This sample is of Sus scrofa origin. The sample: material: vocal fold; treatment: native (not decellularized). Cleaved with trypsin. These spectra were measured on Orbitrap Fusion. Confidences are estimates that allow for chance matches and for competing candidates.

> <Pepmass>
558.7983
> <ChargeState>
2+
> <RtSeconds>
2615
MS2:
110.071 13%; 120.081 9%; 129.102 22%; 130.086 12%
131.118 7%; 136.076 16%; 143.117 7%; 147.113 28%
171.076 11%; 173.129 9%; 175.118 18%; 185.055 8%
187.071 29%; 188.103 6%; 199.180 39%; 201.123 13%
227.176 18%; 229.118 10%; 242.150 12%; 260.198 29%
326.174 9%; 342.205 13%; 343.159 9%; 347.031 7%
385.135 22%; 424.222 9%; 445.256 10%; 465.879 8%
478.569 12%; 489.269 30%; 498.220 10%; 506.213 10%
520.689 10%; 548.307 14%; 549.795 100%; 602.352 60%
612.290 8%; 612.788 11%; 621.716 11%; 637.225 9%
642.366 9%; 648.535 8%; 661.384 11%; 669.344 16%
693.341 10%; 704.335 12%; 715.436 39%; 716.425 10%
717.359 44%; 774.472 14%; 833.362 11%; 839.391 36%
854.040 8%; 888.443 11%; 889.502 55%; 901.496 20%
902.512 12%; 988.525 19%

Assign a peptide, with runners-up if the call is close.
QSGEILNDIK
Chance of being right: 99%

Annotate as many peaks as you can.
129.10 (y_1-H2O); 130.09 (y_1-NH3); 147.11 (y_1); 188.10 (a_2); 260.20 (y_2); 343.16 (internal-LND); 385.14 (b_4-NH3); 489.27 (y_4); 498.22 (b_5-NH3); 549.80 (p-H2O²⁺); 602.35 (y_5); 715.44 (y_6); 839.39 (b_8-H2O); 901.50 (y_8); 988.53 (y_9)